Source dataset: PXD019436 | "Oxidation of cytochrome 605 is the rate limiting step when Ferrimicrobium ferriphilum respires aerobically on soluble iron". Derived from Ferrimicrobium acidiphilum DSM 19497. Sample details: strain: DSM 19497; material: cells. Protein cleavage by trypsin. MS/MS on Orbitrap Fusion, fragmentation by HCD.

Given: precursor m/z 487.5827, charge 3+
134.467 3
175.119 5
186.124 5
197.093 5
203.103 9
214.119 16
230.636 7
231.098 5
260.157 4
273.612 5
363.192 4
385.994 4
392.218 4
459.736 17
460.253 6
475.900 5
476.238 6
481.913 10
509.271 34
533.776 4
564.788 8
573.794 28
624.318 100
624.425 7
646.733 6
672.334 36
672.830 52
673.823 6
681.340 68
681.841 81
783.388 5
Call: VNTEVTEIDRER (prob. 99%)
Elemental formula: C59H101N19O24
Mass error: -0.3 ppm
Backbone bonds with an ion: 7 of 11
From protein: Coenzyme A disulfide reductase (cdr2, A0A0D8FRF8)
Neutral mass: 1459.726 Da
Ions assigned:
- 175.12: y1
- 186.12: a2
- 197.09: b2-NH3
- 203.10: internal TE-CO
- 214.12: b2
- 230.64: y3++
- 231.10: internal TE
- 459.74: y7++
- 481.91: p-NH3+++
- 509.27: y8++
- 564.79: y9-H2O++
- 573.79: y9++
- 624.32: y10++
- 672.33: y11-H2O++
- 672.83: y11-NH3++
- 681.34: y11++
- 681.84: y11++ M+1